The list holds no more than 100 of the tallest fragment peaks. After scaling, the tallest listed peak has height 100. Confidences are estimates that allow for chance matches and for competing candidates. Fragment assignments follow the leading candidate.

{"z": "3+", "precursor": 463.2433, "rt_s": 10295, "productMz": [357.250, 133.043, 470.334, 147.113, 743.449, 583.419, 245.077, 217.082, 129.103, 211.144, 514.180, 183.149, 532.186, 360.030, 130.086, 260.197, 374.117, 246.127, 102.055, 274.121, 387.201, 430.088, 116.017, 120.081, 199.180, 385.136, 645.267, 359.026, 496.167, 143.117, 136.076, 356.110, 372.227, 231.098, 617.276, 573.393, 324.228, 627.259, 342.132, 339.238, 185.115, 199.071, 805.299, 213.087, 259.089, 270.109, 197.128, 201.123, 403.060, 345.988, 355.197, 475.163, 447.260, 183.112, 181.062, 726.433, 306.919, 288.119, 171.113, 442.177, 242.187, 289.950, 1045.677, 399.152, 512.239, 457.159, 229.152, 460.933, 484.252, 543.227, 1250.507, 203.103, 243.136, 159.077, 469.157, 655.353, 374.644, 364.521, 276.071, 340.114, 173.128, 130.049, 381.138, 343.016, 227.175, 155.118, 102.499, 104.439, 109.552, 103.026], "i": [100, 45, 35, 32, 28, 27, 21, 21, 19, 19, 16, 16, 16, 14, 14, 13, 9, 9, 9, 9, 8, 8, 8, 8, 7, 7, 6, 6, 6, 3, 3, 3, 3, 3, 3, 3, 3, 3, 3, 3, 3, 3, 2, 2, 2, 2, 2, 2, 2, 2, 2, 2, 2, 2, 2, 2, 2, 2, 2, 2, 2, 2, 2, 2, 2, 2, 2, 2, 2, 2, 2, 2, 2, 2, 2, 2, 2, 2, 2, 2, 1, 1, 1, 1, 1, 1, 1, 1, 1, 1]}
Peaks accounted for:
* 147.11 = y1
* 260.20 = y2
* 357.25 = y3
* 470.33 = y4
* 583.42 = y5
* 743.45 = y6
* 372.23 = y6^2
* 245.08 = b2
* 374.12 = b3
* 475.16 = b4
* 532.19 = b5
* 645.27 = b6
* 805.30 = b7
* 129.10 = y1-H2O
* 130.09 = y1-NH3
* 242.19 = y2-H2O
* 339.24 = y3-H2O
* 356.11 = b3-H2O
* 457.16 = b4-H2O
* 514.18 = b5-H2O
* 627.26 = b6-H2O
* 217.08 = a2
* 617.28 = a6
* 143.12 = int GL-CO
* 159.08 = int TG
* 171.11 = int GL
* 183.15 = int LP-CO
* 199.18 = int LL-CO
* 203.10 = int ET-CO
* 211.14 = int LP
* 213.09 = int ET-H2O
* 227.18 = int LL
* 231.10 = int ET
* 246.13 = int LC(+57.02)-CO
* 270.11 = int ETG-H2O
* 274.12 = int LC(+57.02)
* 288.12 = int ETG
* 324.23 = int LLP
* 102.06 = imm E
* 133.04 = imm C(cam)
Likeliest peptide: DEETGLC(+57.02)LLPLK
P(correct): 0.99
Elemental formula: C60H102N14O21S
Calculated mass: 1386.7065 Da
Precursor mass error: +1.2 ppm
Explained intensity: 79%
Bonds covered: 10 of 11
Source protein: Desmoplakin (DSP, P15924)
Location: 2436-2447
Taxon: Homo sapiens

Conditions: Sampled organism(s): Homo sapiens. The sample: material: colorectal tissue, microdissected cells (FFPE); clinical group: adenoma. Protein cleavage by trypsin. Fragmented using HCD.